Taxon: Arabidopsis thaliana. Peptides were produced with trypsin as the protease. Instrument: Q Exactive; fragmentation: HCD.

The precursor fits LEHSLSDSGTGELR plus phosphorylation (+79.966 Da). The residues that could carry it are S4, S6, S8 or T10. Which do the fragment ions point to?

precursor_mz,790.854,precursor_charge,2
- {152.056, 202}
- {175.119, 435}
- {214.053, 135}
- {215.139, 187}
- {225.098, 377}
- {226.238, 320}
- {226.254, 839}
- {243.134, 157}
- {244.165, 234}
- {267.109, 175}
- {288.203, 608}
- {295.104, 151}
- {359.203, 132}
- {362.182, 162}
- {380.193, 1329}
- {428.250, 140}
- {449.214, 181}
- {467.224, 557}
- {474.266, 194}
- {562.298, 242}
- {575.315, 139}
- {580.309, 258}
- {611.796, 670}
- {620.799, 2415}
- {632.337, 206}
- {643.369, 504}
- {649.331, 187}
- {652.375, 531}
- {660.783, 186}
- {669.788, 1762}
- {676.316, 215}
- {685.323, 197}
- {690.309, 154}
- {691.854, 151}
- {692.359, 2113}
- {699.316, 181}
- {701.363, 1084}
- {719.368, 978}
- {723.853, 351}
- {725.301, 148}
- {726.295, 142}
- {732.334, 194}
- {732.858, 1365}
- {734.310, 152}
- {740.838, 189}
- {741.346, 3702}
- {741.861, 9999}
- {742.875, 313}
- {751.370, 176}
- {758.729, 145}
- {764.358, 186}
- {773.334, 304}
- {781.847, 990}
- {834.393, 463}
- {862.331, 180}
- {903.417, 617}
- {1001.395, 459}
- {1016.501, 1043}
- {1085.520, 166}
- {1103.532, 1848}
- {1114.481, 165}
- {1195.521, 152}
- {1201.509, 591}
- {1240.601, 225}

Site = S6; peptide = LEHSLS[+79.9663]DSGTGELR. The signal assigned to b4 at 467.224, b5 at 580.309 and y9 at 1001.395 is compatible with S6 and not with S4. Ion evidence (y7 at 719.368, y8 at 834.393 and b7 at 862.331) fits S6, not S8. Localization to S6 is in line with y6 at 632.337, y7 at 719.368 and y8 at 834.393; localization to T10 is not.

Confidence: 0.99
Ions assigned: y1 (175.119); y2 (288.203); y4 (474.266); y5 (575.315); y6 (632.337); y7 (719.368); y8 (834.393); y9 (1001.395); y10 (1114.481); y11 (1201.509); y12++ (669.788); y13++ (734.310); b2 (243.134); b3 (380.193); b4 (467.224); b5 (580.309); b7 (862.331); y7-H2O (701.363); y9-H3PO4 (903.417); y10-H3PO4 (1016.501); y11-H3PO4 (1103.532); y12-H3PO4 (1240.601); y12-H3PO4++ (620.799); y12-H2O++ (660.783); y13-H3PO4++ (685.323); y13-H2O++ (725.301); b3-H2O (362.182); b4-H2O (449.214); b5-H2O (562.298); b6-H3PO4 (649.331); b7-H3PO4 (764.358); b12-H3PO4 (1195.521); a2 (215.139); parent-H3PO4++ (741.861); parent-H2O++ (781.847); int HS (225.098); int EH (267.109)